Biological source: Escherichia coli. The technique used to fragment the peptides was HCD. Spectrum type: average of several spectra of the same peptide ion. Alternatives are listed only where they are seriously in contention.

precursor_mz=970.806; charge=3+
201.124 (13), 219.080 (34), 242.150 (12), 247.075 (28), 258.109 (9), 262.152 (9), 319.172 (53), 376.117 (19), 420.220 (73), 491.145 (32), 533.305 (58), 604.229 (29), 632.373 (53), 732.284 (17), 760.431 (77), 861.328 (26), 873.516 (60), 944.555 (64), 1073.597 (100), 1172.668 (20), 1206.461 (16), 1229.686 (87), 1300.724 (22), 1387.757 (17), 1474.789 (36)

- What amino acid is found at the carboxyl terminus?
  It is arginine (R).

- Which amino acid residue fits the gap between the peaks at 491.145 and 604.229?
  Taking the difference yields 113.084, in agreement with leucine or isoleucine (L/I), residue mass 113.084.

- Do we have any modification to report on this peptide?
  The answer is no.

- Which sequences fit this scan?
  {"DMEDLQEFESLVSSAGVEALQVITGSR": "secure, 99%"}

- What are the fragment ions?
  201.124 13 int. SL
219.080 34 a2
242.150 12 int. LQ
247.075 28 b2
258.109 9 int. QE
262.152 9 y2
319.172 53 y3
376.117 19 b3
420.220 73 y4
491.145 32 b4
533.305 58 y5
604.229 29 b5
632.373 53 y6
732.284 17 b6
760.431 77 y7
861.328 26 b7
873.516 60 y8
944.555 64 y9
1073.597 100 y10
1172.668 20 y11
1206.461 16 b10-H2O
1229.686 87 y12
1300.724 22 y13
1387.757 17 y14
1474.789 36 y15